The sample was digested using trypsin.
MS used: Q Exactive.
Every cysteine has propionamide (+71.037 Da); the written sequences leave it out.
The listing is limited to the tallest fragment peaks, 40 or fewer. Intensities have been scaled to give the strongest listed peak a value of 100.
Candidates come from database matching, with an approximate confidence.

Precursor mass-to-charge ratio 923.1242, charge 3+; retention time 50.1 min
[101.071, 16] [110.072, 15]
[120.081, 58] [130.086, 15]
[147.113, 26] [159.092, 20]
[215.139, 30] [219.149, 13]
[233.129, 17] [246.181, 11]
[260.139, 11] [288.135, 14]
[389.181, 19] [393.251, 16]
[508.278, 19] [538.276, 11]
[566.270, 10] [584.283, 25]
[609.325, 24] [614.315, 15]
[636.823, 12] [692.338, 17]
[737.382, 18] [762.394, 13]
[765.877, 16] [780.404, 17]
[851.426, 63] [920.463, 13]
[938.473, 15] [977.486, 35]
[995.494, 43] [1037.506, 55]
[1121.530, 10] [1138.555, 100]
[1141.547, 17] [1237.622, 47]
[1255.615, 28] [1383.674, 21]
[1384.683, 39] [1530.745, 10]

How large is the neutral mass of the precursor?
By the relation M = (m/z − 1.00728) × 3, M is 2766.351 Da.

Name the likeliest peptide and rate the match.
  EIGFHPVGTGPYQFVTWNQTDFVK (99%)

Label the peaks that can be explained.
147.113 (y1), 246.181 (y2), 393.251 (y3), 508.278 (y4), 609.325 (y5), 737.382 (y6), 851.426 (y7), 1037.506 (y8), 1138.555 (y9), 1237.622 (y10), 1384.683 (y11), 584.283 (b5), 780.404 (b7), 938.473 (b9), 995.494 (b10), 1255.615 (b12), 1383.674 (b13), 692.338 (b13^2), 1530.745 (b14), 765.877 (b14^2), 130.086 (y1-NH3), 1121.530 (y9-NH3), 566.270 (b5-H2O), 762.394 (b7-H2O), 920.463 (b9-H2O), 977.486 (b10-H2O), 215.139 (a2), 260.139 (internal TW-CO), 288.135 (internal TW), 389.181 (internal PYQ), 101.071 (imm Q), 110.072 (imm H), 120.081 (imm F), 159.092 (imm W)

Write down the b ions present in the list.
b5, b7, b9, b10, b12, b13 and b14.

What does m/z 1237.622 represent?
The signal at m/z 1237.622 corresponds to y10, namely the last 10 residues (VTWNQTDFVK), charge 1+.

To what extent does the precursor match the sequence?
The computed m/z is 923.1220; the error is therefore +2.4 ppm.

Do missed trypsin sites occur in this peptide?
Count: 0.